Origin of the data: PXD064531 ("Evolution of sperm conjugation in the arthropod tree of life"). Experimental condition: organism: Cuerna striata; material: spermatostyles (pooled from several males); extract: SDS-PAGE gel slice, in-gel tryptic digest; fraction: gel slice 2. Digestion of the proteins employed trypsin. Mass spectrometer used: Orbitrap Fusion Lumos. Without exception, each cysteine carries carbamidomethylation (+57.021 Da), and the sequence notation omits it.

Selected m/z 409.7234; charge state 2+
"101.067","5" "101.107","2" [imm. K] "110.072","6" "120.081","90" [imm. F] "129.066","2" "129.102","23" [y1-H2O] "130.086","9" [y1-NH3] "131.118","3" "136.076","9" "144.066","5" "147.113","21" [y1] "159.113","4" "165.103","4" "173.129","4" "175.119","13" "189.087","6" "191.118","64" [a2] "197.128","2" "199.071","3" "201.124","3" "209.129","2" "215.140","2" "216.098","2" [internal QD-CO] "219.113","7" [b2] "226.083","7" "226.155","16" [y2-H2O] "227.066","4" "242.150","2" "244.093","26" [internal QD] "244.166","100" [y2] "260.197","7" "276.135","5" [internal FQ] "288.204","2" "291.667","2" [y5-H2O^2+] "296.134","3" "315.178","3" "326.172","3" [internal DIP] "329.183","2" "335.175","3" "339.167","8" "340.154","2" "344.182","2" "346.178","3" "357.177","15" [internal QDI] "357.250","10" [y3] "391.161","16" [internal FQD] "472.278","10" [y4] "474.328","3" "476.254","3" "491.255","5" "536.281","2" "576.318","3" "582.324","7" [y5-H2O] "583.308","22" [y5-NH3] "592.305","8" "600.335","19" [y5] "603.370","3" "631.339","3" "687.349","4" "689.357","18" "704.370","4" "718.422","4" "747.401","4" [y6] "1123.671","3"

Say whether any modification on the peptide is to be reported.
No, none to report.

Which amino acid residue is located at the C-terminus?
Lysine (K)

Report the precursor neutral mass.
The m/z less the proton mass (1.00728), all multiplied by 2, is 817.432 Da.

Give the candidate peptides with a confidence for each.
AFQDIPK
P(correct): 0.99

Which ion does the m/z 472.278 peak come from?
The ion observed at m/z 472.278 is y4. It represents the last 4 residues (DIPK), charge 1+.

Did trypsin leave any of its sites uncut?
No.

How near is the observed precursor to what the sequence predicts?
By calculation the m/z is 409.7240, which means an error of -1.4 ppm.